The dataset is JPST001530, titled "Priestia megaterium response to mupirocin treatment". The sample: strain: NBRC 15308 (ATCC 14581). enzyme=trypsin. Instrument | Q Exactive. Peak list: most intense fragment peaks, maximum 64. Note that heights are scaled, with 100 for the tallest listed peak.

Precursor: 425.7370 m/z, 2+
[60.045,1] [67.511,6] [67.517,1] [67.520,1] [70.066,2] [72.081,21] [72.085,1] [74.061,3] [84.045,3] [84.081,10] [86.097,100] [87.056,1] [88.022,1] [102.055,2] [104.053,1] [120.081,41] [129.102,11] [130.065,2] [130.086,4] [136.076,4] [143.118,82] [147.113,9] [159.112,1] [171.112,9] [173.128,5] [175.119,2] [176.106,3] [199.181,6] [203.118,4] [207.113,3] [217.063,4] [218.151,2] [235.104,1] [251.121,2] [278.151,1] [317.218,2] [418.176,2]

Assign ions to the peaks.
| m/z | ion |
|---|---|
| 147.113 | y1+ |
| 218.151 | y2+ |
| 317.218 | y3+ |
| 171.112 | b2+ |
| 129.102 | y1-H2O+ |
| 130.086 | y1-NH3+ |
| 143.118 | a2+ |
| 72.081 | imm(V) |
| 74.061 | imm(T) |
| 84.081 | imm(K-NH3) |
| 86.097 | imm(L/I) |
| 120.081 | imm(F) |

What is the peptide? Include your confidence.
{"GLFTDVAK": "probable, 90%"}

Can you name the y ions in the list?
y1, y2 and y3.

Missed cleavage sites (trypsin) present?
No site was missed.